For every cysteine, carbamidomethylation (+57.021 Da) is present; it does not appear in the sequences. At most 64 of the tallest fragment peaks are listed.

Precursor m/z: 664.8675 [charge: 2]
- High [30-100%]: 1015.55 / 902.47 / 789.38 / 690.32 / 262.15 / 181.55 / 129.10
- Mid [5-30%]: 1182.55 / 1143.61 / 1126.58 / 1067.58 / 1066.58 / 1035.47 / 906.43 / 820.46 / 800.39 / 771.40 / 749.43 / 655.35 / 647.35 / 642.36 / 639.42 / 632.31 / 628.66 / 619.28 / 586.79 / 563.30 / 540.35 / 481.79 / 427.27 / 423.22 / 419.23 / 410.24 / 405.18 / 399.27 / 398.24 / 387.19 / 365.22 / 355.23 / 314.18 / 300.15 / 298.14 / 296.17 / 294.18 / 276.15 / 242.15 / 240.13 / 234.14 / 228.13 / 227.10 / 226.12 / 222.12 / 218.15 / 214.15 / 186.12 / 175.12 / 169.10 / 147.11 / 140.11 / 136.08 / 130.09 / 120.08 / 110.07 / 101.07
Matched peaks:
175.12,y1
262.15,y2
619.28,y6
690.32,y7
789.38,y8
902.47,y9
1015.55,y10
1143.61,y11
186.12,b2
314.18,b3
427.27,b4
540.35,b5
639.42,b6
1067.58,b11
1126.58,y11-NH3
563.30,y11-H2O^2+
169.10,b2-NH3
296.17,b3-H2O
410.24,b4-NH3
399.27,a4
214.15,internal QL-CO
242.15,internal QL
355.23,internal QLI
398.24,internal IVAN
101.07,Imm-Q
Shortlist:
- GKQLIVANAGDSR, 99%
Molecular formula: C55H97N19O19
Matched intensity: 60%
Bonds covered: 8 of 12
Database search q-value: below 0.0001
Protein's organism: Homo sapiens
Measured neutral mass: 1327.720 Da

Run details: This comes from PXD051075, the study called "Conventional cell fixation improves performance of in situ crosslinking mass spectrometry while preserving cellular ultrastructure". Species listed for the study: Escherichia coli and Homo sapiens. Sample details: strain: A549; material: cells; treatment: no fixation; dose: 1 mM labeling reagent; time: 30 min labeling; medium: Ham's F-12K with 10% FBS. Proteins were proteolysed with trypsin. Instrument: Orbitrap Eclipse, HCD.